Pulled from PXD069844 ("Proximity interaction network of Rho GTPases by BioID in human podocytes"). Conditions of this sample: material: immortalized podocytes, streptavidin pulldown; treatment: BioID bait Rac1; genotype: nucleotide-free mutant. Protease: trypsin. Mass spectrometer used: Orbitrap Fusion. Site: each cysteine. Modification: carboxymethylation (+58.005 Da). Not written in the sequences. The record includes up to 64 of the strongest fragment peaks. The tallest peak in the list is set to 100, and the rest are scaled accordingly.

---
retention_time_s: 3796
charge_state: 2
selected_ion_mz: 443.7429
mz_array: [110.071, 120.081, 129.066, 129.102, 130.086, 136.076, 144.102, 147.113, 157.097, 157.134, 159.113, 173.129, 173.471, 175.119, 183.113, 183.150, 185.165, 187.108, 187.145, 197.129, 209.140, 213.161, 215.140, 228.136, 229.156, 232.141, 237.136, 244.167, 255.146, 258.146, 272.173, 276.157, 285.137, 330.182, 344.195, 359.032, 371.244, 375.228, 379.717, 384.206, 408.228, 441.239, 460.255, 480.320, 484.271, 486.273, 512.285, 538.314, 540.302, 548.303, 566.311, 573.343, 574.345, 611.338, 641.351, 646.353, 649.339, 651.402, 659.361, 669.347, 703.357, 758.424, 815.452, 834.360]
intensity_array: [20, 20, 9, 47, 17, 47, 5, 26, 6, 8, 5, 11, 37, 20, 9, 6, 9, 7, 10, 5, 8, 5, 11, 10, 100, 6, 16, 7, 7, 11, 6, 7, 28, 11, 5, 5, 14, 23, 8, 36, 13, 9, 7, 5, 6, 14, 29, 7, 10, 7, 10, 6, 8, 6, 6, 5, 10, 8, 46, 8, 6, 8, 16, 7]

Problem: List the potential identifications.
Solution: {"AGVFHVEK": "99%"}

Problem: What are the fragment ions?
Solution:
129.102,y1-18
659.361,y5
384.206,internal VFH
512.285,y4
147.113,y1
375.228,y3
110.071,Imm-H
120.081,Imm-F
130.086,y1-17
815.452,y7
408.228,y7^2+
258.146,y2-18
330.182,y5^2+
228.136,b3
129.066,b2
379.717,y6^2+
758.424,y6
276.157,y2
611.338,b6
641.351,y5-18